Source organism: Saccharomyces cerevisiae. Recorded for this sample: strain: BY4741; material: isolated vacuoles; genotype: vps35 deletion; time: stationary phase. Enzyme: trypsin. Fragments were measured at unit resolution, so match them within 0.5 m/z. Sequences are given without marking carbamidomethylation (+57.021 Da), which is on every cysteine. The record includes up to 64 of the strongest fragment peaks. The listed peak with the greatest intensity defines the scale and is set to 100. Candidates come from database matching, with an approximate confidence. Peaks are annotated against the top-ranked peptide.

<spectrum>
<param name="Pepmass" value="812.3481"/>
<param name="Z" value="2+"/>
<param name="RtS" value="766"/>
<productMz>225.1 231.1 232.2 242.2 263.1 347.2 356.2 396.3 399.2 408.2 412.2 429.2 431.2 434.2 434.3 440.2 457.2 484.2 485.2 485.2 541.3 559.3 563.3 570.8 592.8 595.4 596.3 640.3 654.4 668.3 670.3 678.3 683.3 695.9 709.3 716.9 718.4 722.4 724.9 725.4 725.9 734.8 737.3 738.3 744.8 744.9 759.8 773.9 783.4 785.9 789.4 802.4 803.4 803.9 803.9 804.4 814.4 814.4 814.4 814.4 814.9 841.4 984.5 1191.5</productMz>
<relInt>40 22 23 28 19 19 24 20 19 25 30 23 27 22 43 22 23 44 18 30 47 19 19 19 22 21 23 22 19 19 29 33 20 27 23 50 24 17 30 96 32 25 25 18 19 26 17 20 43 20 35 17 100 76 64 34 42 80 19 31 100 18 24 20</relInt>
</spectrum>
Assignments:
p-H2O 2+	803.4
b13 2+	725.4
b5	541.3
b4	484.2
y4	434.3
b7	783.4
b2	225.1
y6	678.3
b6	670.3
b3	356.2
y2	232.2
y10 2+	570.8
b4 isotope	485.2
y7	841.4
Candidate sequences:
1. HSMQGEIYEDAMGR (prob. 0.99)
Modifications: none; Chemical formula: C66H102N20O24S2; Explained intensity: 29%; Source protein: Vacuolar protein sorting/targeting protein VPS10 (PEP1, P32319); Species: Saccharomyces cerevisiae; Residues whose order the peaks leave open: H1-S2, E9-D10, A11-M12